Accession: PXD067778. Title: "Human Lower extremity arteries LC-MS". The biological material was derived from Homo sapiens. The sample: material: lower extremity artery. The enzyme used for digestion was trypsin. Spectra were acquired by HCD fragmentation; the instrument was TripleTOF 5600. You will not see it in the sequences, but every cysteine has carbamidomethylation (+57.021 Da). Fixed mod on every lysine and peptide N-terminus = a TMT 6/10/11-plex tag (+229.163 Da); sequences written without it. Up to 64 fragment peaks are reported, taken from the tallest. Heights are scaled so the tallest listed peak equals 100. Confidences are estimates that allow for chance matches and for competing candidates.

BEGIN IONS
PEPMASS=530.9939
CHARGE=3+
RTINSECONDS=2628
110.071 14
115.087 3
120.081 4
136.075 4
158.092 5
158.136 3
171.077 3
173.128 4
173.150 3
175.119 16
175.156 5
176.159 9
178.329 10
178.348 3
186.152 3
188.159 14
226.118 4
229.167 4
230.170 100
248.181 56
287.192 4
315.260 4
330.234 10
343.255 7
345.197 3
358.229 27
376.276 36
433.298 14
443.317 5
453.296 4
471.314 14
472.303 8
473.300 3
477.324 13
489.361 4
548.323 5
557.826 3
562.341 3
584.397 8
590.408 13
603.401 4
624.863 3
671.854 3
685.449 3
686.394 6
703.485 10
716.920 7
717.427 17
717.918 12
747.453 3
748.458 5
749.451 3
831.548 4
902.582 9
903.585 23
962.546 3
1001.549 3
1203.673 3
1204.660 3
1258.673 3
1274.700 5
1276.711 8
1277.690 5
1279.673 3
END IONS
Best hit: IEVDKN(deam)GK
How sure: 90%
Modified residues: deamidation on N6
Molecular formula: C62[13C]12H126N13[15N]3O21
Precursor error: +0.1 ppm
Matched intensity: 30%
Bond coverage: 5 of 7
From protein: Versican core protein (VCAN, P13611)
Fragment matches: 376.276 is y1+, 433.298 is y2+, 548.323 is y3+, 453.296 is y4++, 624.863 is y7++, 343.255 is b1+, 686.394 is b4+, 315.260 is a1+, 230.170 is whole tag